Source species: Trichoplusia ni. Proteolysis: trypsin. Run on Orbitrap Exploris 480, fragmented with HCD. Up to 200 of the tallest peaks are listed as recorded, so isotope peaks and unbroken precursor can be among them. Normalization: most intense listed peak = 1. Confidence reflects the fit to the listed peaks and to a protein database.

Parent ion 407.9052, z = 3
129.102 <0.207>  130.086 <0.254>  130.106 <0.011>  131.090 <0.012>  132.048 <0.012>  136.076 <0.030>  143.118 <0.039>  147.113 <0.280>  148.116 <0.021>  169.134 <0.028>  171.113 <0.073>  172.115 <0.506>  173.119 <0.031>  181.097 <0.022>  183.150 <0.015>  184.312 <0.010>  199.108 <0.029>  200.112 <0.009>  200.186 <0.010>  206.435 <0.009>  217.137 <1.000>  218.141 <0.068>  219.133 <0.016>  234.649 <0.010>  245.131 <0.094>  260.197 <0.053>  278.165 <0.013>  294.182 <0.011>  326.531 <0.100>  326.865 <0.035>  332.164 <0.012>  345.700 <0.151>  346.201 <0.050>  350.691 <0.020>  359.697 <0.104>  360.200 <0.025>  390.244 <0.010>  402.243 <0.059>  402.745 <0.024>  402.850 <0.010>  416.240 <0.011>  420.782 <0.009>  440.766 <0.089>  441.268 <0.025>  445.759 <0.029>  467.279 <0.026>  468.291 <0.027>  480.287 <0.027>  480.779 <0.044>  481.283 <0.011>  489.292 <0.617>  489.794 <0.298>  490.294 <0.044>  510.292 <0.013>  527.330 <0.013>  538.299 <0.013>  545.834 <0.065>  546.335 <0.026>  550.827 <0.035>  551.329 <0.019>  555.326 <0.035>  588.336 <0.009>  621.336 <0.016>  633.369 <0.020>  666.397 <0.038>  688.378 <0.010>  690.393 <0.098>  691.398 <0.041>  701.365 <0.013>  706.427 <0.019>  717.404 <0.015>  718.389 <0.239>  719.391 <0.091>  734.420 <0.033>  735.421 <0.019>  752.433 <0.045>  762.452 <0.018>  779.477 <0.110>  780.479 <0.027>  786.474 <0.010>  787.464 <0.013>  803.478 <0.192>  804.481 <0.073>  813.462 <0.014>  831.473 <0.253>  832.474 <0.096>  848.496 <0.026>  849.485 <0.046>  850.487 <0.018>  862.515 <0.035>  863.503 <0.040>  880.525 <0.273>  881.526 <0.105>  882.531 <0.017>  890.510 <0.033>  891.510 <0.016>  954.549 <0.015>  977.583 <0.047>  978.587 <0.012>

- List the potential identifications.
  MLPTIRSYLK 0.99

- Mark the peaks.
  a2 = 217.137; y8++ = 489.292; y8++ M+1 = 489.794; y1 = 147.113; y7 = 880.525; y1-NH3 = 130.086; PTIRSY internal = 718.389; y1-H2O = 129.102; y6 = 779.477; y7 M+1 = 881.526; y8+++ = 326.531; b2 = 245.131; PTIRSY internal M+1 = 719.391; y7++ = 440.766; PT-CO internal = 171.113; a2 M+1 = 218.141; y9++ = 545.834; y2 = 260.197; y8 = 977.583; y8-NH3++ = 480.779; y8++ M+2 = 490.294; y7-NH3 = 863.503; y5 = 666.397; y8+++ M+1 = 326.865; y7-H2O = 862.515; PTIRS internal = 555.326; imm(Y) = 136.076; PT internal = 199.108; PTIR internal = 468.291; y6 M+1 = 780.479; y8-H2O++ = 480.287; y9++ M+1 = 546.335; y7++ M+1 = 441.268; PT-H2O internal = 181.097; y1 M+1 = 148.116; y6-NH3 = 762.452; y7 M+2 = 882.531; y4 = 510.292; b9++ = 538.299; y8 M+1 = 978.587; y1-NH3 M+1 = 131.090; y7+++ = 294.182; y1-H2O M+1 = 130.106; y8-NH3++ M+1 = 481.283; y6++ = 390.244; PT internal M+1 = 200.112